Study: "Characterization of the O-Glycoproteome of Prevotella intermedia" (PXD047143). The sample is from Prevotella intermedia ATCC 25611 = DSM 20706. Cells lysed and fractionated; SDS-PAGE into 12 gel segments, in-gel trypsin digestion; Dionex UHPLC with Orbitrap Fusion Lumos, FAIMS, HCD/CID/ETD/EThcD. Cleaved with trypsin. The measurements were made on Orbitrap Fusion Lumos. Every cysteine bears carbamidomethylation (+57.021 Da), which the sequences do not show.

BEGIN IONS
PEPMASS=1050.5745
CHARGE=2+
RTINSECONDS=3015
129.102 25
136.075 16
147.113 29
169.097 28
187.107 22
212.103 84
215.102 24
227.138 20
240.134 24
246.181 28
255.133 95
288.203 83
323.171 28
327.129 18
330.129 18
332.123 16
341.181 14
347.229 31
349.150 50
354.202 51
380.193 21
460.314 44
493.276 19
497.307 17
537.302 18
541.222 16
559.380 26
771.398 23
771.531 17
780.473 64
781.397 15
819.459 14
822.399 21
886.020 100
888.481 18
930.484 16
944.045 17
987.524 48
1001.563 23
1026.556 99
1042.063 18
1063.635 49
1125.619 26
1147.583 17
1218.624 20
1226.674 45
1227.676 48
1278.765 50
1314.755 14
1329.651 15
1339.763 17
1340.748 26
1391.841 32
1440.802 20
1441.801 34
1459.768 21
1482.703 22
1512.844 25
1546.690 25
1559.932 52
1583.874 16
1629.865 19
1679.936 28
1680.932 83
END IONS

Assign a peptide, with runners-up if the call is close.
DVDPNPALSKYEVLVLTVK 0.90

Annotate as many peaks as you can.
886.020 -> y(16)++ | 780.473 -> y(14)++ | 1559.932 -> y(14)+ | 1278.765 -> y(11)+ | 1063.635 -> y(9)+ | 460.314 -> y(4)+ | 1391.841 -> y(12)+ | 347.229 -> y(3)+ | 147.113 -> y(1)+ | 246.181 -> y(2)+ | 559.380 -> y(5)+ | 129.102 -> y(1)-H2O+ | 215.102 -> b(2)+ | 771.398 -> b(14)++ | 187.107 -> a(2)+ | 380.193 -> internal PNPA | 822.399 -> b(8)+ | 493.276 -> internal PNPAL | 1042.063 -> prec-NH3++ | 330.129 -> b(3)+ | 327.129 -> internal DPN | 497.307 -> internal PALSK | 771.531 -> y(7)+ | 541.222 -> b(5)+ | 136.075 -> Y immonium
Probably co-isolated: QGYAPAATVTVPAEAVAVDLR/2 at m/z 1050.06, with 288.203 -> y(2)+ | 349.150 -> b(3)+ | 1339.763 -> y(13)+ | 1440.802 -> y(14)+ | 1679.936 -> y(17)+